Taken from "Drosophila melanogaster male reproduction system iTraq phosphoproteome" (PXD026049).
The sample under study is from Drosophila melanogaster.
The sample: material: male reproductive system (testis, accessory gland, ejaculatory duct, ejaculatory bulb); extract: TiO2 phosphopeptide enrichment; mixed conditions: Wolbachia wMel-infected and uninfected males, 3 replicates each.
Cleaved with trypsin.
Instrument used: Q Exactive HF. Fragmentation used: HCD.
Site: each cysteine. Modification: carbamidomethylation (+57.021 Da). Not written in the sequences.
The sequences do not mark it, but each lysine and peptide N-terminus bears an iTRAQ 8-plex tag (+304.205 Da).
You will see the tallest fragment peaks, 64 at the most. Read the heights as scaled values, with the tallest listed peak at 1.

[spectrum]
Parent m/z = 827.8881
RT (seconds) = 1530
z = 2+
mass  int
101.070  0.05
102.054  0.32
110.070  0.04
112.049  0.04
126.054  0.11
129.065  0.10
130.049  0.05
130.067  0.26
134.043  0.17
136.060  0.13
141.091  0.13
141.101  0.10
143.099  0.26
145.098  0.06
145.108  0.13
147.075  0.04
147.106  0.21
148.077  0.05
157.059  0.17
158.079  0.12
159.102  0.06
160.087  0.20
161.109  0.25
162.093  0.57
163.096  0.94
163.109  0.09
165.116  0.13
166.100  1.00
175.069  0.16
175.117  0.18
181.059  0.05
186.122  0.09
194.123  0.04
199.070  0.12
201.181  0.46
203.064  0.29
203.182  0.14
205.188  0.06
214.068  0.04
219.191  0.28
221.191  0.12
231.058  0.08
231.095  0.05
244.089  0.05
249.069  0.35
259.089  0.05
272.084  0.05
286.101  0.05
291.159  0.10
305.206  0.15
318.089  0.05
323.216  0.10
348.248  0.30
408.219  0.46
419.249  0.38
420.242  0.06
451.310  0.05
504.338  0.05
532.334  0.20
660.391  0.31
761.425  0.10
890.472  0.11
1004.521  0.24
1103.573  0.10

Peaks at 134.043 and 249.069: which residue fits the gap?
A difference of 115.026 is observed; it matches aspartate (D), residue mass 115.027.

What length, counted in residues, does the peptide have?
Length: 12 residues.

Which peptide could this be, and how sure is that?
NLQTENVESSDD - secure, 99%

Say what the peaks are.
419.249,b1
249.069,y2
102.054,immonium E
660.391,b3
1004.521,b6
532.334,b2
134.043,y1
890.472,b5
231.058,y2-H2O
101.070,immonium Q
504.338,a2
318.089,y3-H2O

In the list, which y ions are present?
y1 and y2.

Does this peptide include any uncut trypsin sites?
Missed sites: 0.